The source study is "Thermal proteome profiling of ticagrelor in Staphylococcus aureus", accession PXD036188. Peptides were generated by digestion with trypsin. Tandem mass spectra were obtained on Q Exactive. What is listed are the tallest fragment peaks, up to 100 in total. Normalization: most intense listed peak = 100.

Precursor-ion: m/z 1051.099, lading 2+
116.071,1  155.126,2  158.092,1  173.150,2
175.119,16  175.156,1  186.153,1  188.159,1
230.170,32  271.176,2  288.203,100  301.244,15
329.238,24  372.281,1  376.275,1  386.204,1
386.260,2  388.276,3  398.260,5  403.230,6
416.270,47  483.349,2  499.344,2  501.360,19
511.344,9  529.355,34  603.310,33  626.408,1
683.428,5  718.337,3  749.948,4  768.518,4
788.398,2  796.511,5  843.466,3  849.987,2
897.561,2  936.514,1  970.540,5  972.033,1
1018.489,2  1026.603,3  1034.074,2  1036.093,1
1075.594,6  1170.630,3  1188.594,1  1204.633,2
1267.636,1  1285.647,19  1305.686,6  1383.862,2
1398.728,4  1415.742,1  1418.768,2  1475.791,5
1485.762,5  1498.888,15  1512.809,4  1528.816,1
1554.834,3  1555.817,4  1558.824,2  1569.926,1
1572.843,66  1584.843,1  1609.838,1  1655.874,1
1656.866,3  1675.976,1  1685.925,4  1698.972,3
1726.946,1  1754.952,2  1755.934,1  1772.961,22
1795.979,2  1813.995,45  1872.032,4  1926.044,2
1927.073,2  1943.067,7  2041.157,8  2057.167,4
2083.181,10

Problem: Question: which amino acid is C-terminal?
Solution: That is arginine (R).

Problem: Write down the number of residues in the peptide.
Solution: 15 amino acid residues.

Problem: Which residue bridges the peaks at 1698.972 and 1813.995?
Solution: The peaks are 115.023 apart, matching aspartate (D) with residue mass 115.027.

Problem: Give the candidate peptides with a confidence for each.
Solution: (+229.16)-VSLPGITEK(+229.16)DAEDIR
Est. probability: 0.99

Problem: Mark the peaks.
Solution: 175.12 = y1 +R | 288.20 = y2 +I | 403.23 = y3 +D | 603.31 = y5 +AE | 718.34 = y6 +D | 1075.59 = y7 +K(+229.16) | 1204.63 = y8 +E | 1305.69 = y9 +T | 1418.77 = y10 +I | 1475.79 = y11 +G | 1572.84 = y12 +P | 1685.93 = y13 +L | 843.47 = y13++ | 1772.96 = y14 +S | 329.24 = b1 +(+229.16)-V | 416.27 = b2 +S | 529.36 = b3 +L | 626.41 = b4 +P | 683.43 = b5 +G | 796.51 = b6 +I | 897.56 = b7 +T | 1026.60 = b8 +E | 1383.86 = b9 +K(+229.16) | 1498.89 = b10 +D | 749.95 = b10++ | 1569.93 = b11 +A | 1698.97 = b12 +E | 849.99 = b12++ | 1814.00 = b13 +D | 1927.07 = b14 +I | 158.09 = y1-NH3 | 271.18 = y2-NH3 | 386.20 = y3-NH3 | 1554.83 = y12-H2O | 1555.82 = y12-NH3 | 1754.95 = y14-H2O | 1755.93 = y14-NH3 | 398.26 = b2-H2O | 511.34 = b3-H2O | 1795.98 = b13-H2O | 301.24 = a1 | 388.28 = a2 | 501.36 = a3 | 768.52 = a6 | 230.17 = cleaved tag

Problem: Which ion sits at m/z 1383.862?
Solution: The ion at m/z 1383.862 is b9, corresponding to the first 9 residues (VSLPGITEK), charge 1+.

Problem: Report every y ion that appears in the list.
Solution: y1, y2, y3, y5, y6, y7, y8, y9, y10, y11, y12, y13 and y14.